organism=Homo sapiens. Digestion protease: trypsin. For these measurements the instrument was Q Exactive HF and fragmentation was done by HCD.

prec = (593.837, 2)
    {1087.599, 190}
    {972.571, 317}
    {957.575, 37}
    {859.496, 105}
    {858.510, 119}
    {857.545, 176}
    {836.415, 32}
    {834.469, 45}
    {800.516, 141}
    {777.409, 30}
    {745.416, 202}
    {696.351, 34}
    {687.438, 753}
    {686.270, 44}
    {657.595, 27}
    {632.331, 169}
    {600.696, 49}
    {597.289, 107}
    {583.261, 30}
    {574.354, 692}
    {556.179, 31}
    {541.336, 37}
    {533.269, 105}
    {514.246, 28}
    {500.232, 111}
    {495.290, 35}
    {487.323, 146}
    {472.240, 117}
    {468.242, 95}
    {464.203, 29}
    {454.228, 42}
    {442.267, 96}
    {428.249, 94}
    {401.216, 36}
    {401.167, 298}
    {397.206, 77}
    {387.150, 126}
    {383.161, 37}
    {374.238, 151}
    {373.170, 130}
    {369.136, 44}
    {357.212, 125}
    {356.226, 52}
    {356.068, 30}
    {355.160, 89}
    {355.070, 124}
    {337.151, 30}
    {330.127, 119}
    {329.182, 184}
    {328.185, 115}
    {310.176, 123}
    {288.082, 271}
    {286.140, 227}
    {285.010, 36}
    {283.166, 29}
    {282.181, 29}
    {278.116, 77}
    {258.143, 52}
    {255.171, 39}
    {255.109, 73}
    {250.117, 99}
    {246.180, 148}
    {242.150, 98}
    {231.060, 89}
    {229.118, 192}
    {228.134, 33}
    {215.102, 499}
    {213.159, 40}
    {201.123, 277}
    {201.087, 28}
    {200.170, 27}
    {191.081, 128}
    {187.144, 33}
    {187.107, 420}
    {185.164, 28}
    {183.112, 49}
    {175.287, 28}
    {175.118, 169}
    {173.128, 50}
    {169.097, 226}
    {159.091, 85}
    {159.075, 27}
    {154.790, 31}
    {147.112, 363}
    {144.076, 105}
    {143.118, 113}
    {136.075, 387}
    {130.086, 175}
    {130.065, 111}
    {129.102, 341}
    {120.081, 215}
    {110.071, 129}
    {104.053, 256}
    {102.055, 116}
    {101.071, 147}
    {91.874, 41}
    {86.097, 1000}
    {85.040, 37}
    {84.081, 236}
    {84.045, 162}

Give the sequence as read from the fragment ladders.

The precursor's neutral mass is 1185.659 Da, given m/z 593.837 and charge 2+.

The y series is read from the C-terminus and starts from water plus a proton (19.018):
y1 147.112: +128.094 = K
y2 246.180: +99.068 = V
y3 374.238: +128.058 = Q
y4 487.323: +113.085 = L/I
y5 574.354: +87.031 = S
y6 687.438: +113.084 = L/I
y7 800.516: +113.078 = L/I
y8 857.545: +57.029 = G
y9 972.571: +115.026 = D
y10 1087.599: +115.028 = D
Beyond the last y ion, up to the whole peptide (MH+): 99.07 = V

b ions: N-terminus first, starting mass one proton (1.007):
b2 215.102: +214.095 = a gap that may be D + V (this step gives no order)
b3 330.127: +115.025 = D
b4 387.150: +57.023 = G
b5 500.232: +113.082 = L/I

For the matched peptide, VDDGLISLQVK, the calculated mass is 1185.661 Da. The ladders do not distinguish L from I.

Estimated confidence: 0.99
Assigned peaks:
84.05	imm(Q-NH3)
84.08	imm(K-NH3)
86.10	imm(L/I)
101.07	imm(Q)
129.10	y1-H2O
130.09	y1-NH3
147.11	y1
173.13	internal IS-CO
183.11	internal IS-H2O
187.11	a2
201.12	internal IS
215.10	b2
228.13	internal QV
231.06	internal DD
242.15	internal LQ
246.18	y2
286.14	internal DGL
288.08	internal DDG
329.18	internal SLQ
330.13	b3
356.23	y3-H2O
357.21	y3-NH3
369.14	b4-H2O
374.24	y3
387.15	b4
401.17	internal DDGL
428.25	internal SLQV
442.27	internal ISLQ
472.24	a5
487.32	y4
500.23	b5
574.35	y5
687.44	y6
800.52	y7
857.55	y8
972.57	y9
1087.60	y10